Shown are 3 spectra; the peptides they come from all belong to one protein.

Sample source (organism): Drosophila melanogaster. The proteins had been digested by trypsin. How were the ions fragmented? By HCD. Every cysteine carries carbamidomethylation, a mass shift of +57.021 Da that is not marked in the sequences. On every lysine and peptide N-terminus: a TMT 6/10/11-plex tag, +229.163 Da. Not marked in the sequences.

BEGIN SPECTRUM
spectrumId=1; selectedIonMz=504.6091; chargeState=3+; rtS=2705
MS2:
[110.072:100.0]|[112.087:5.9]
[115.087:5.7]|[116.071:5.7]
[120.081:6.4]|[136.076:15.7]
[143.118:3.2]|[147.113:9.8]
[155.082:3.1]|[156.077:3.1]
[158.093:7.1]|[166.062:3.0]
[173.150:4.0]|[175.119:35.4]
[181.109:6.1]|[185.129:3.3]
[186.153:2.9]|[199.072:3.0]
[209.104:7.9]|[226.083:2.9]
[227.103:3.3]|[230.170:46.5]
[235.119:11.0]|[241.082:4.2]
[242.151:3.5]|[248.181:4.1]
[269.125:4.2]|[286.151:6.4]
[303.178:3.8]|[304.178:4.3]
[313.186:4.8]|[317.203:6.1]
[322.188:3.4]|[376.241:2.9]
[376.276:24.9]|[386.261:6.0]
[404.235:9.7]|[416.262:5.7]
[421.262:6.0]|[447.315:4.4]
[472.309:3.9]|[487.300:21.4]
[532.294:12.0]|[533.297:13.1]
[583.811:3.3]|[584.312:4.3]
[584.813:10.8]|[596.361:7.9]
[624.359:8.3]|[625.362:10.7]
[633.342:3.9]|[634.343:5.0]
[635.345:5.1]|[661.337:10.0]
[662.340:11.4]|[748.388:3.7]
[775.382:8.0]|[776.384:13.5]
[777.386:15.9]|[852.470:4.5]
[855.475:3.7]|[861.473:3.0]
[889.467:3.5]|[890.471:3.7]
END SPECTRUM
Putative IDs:
#1 SSQENLHALQR, probability 0.99
Peaks accounted for: y1 at 175.119, y2 at 303.178, y3 at 416.262, y4 at 487.300, y5 at 624.359, b1 at 317.203, b2 at 404.235, b3 at 532.294, b4 at 661.337, b5 at 775.382, y1-NH3 at 158.093, y2-NH3 at 286.151, a2 at 376.241, a4 at 633.342, internal HA-CO at 181.109, internal AL at 185.129, internal HA at 209.104, internal LQ at 242.151, internal ALQ at 313.186, internal LHA at 322.188, imm(H) at 110.072, imm(R-NH3) at 112.087, cleaved tag at 230.170

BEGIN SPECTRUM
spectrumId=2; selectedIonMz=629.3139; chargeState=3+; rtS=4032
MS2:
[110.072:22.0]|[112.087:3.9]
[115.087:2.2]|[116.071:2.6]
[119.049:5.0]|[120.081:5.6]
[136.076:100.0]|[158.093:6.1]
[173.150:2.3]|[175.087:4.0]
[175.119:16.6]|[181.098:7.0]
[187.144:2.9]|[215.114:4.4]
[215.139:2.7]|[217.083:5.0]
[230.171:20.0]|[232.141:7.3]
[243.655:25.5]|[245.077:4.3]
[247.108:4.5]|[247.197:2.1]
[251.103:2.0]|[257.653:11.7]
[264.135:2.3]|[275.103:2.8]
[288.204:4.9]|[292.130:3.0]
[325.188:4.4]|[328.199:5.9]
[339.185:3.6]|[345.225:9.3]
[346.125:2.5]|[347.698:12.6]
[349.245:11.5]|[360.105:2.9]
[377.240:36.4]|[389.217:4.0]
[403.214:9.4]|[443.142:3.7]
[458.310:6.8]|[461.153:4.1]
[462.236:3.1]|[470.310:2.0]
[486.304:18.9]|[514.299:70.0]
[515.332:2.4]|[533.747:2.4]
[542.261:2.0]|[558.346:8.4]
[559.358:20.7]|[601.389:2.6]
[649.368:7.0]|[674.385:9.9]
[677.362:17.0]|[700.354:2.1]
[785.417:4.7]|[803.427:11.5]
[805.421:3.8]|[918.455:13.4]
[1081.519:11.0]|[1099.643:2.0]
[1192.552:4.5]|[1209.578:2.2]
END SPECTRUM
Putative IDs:
#1 FHYQYDEDTILGR, probability 0.99
Peaks accounted for: y1 at 175.119, y2 at 232.141, y3 at 345.225, y4 at 458.310, y5 at 559.358, y6 at 674.385, y7 at 803.427, y8 at 918.455, y9 at 1081.519, y10 at 1209.578, b1 at 377.240, b2 at 514.299, b2²⁺ at 257.653, b3 at 677.362, b3²⁺ at 339.185, b4 at 805.421, b4²⁺ at 403.214, b6²⁺ at 542.261, y1-NH3 at 158.093, y2-NH3 at 215.114, y3-NH3 at 328.199, y7-H2O at 785.417, y10-NH3 at 1192.552, b6-NH3²⁺ at 533.747, a1 at 349.245, a2 at 486.304, a3 at 649.368, internal TI-CO at 187.144, internal TI at 215.139, internal DT at 217.083, internal DE at 245.077, internal YQ-CO at 264.135, internal YQ at 292.130, internal EDT at 346.125, internal DED at 360.105, internal DEDT at 461.153, imm(H) at 110.072, imm(R-NH3) at 112.087, imm(F) at 120.081, imm(Y) at 136.076, cleaved tag at 230.171

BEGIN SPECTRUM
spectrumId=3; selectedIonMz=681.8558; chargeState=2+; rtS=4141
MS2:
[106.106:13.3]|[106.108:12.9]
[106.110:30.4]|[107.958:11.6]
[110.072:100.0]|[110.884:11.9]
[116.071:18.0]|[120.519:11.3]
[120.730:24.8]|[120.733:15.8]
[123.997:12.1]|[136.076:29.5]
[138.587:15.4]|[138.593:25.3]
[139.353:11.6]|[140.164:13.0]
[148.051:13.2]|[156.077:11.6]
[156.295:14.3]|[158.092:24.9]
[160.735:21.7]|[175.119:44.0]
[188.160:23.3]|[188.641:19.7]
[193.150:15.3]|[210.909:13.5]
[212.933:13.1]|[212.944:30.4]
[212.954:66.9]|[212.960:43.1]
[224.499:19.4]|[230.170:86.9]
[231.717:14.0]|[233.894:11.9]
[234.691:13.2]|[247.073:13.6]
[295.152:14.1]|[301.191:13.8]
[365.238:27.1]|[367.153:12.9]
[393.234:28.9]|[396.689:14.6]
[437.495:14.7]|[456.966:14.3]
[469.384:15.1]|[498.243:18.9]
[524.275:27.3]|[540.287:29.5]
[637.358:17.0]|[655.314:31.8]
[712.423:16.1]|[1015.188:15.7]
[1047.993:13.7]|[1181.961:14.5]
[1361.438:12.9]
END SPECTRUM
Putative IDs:
#1 YMIIDEGHR, probability 0.95
Peaks accounted for: y1 at 175.119, y4 at 498.243, b1 at 393.234, b2 at 524.275, b3 at 637.358, y1-NH3 at 158.092, y2-NH3 at 295.152, a1 at 365.238, imm(H) at 110.072, imm(Y) at 136.076, cleaved tag at 230.170

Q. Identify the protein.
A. ATP-dependent helicase brm (brm, P25439).